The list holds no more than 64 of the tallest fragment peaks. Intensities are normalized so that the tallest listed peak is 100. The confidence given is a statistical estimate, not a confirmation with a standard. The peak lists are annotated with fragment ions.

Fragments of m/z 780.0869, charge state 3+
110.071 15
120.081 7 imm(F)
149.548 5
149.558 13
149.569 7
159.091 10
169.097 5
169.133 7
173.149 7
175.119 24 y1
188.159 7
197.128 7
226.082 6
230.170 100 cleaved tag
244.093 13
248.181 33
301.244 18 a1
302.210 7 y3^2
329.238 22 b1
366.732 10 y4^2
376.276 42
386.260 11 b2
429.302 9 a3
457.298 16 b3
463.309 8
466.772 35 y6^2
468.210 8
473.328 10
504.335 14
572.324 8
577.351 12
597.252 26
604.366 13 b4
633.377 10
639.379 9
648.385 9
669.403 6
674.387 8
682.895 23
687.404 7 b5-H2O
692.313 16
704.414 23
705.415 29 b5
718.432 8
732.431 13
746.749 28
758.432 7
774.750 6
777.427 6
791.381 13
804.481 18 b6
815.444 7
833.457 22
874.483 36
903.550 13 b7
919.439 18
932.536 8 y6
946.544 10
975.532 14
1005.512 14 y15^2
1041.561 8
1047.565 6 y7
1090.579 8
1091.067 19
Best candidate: (+229.16)-VGAFTVVC(+57.02)K(+100.02)DAEEAK(+229.16)R
Posterior probability: 0.90
Also possible: none close
Elemental formula: C96[13C]8H170N24[15N]2O32S | Mass error: -0.7 ppm | Neutral mass: 2337.239 Da | Order not shown by the fragments: C8-K9, A11-E12, A14-K15

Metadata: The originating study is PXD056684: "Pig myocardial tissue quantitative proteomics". Organism(s): Sus scrofa domesticus. Conditions of this sample: strain: Large White; material: myocardial tissue. Enzymatic digestion was performed using trypsin. The instrument was Orbitrap Fusion, and the fragmentation method was HCD.